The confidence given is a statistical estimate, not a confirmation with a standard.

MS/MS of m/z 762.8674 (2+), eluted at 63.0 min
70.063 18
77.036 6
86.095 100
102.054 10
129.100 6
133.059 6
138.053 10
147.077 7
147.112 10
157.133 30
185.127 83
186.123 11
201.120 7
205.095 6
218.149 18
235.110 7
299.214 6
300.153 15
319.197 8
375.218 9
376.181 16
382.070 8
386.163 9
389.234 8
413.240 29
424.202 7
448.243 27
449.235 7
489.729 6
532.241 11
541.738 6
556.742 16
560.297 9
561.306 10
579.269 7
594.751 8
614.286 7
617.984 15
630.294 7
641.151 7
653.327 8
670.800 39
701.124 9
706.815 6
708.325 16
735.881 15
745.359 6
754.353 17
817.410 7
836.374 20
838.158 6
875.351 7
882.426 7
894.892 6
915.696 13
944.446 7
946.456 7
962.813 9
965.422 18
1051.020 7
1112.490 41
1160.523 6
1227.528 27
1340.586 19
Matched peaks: 147.11 is y1 +K, 218.15 is y2 +A, 319.20 is y3 +T, 448.24 is y4 +E, 708.33 is y6 +EM, 836.37 is y7 +Q, 965.42 is y8 +E, 1112.49 is y9 +F, 556.74 is y9++, 1227.53 is y10 +D, 1340.59 is y11 +L, 670.80 is y11++, 185.13 is b2 +IA, 413.24 is b4 +LD, 560.30 is b5 +F, 817.41 is b7 +EQ, 946.46 is b8 +E, 129.10 is y1-H2O, 201.12 is y2-NH3, 157.13 is a2, 754.35 is parent-NH3++, 300.15 is internal ALD, 86.10 is Imm-L/I, 102.05 is Imm-E
Best candidate: IALDFEQEMETAK (secure, 99%)
Formula: C66H105N15O24S
Bonds covered: 11 of 12
Neutral mass: 1523.720 Da
Peptide ends: one end was not made by the enzyme

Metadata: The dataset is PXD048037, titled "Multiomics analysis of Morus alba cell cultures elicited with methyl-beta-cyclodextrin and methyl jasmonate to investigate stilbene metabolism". Derived from Morus alba. Recorded for this sample: material: suspension culture cells; extract: total protein, phenol extraction, tryptic digest. The digestion used trypsin. Mass spectrometer 6550 iFunnel Q-TOF LC/MS, fragmentation CID.